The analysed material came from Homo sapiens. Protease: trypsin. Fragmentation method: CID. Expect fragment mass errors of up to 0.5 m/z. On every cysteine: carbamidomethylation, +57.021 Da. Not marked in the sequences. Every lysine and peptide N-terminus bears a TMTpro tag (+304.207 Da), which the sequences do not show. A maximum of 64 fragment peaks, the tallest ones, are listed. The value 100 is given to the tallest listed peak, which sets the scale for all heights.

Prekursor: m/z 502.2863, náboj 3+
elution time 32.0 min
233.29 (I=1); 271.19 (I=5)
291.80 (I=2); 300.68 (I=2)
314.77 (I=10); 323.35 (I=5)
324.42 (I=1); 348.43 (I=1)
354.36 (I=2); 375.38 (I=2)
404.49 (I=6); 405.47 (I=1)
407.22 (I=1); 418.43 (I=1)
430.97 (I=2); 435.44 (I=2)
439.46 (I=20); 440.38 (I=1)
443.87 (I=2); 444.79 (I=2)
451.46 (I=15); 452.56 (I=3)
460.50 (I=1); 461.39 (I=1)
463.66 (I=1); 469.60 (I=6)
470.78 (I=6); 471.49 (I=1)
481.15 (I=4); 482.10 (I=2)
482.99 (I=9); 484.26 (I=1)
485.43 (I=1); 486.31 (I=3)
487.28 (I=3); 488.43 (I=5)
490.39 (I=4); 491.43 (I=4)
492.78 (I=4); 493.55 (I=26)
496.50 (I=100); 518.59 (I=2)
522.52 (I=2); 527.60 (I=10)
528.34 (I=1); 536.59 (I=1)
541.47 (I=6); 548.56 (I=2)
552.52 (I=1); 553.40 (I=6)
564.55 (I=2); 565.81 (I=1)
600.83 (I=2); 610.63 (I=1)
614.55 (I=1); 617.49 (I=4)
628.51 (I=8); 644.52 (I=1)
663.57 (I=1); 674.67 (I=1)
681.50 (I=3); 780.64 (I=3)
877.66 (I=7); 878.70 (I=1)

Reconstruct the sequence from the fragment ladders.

Precursor m/z = 502.2863, charge = 3+, neutral mass = 1503.837 Da.

y series | from C-terminus | start H2O + H+ (19.018):
y(n) 488.43: +469.41 = a gap, not read here
y(n) 617.49: +129.06 = E
y(n) 780.64: +163.15 = Y
y(n) 877.66: +97.02 = P
From the final y ion to the full peptide (MH+): 627.18 = a gap that fits C(+57.02) + Y, or H + W, after taking off the terminal +304.21 (order open)

Start at 1.007 (a proton) and follow the b series from the N-terminus:
b1 404.49: +403.48 = V with the terminal +304.21
b2 541.47: +136.98 = H
b3 628.51: +87.04 = S

Putting the steps together: VHSPYE<469.41>. This is not a full sequence.

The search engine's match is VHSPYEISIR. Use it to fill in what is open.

469.41 = ISIR (calculated 469.301)
The peptide's calculated mass is 1503.837 Da.

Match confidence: almost certain
Ion assignments: {"488.43": "y4", "617.49": "y5", "780.64": "y6", "877.66": "y7", "439.46": "y7++", "482.99": "y8++", "404.49": "b1", "541.47": "b2", "628.51": "b3", "314.77": "b3++", "444.79": "b5++", "496.50": "precursor-H2O+++", "405.47": "b1 iso1", "878.70": "y7 iso1"}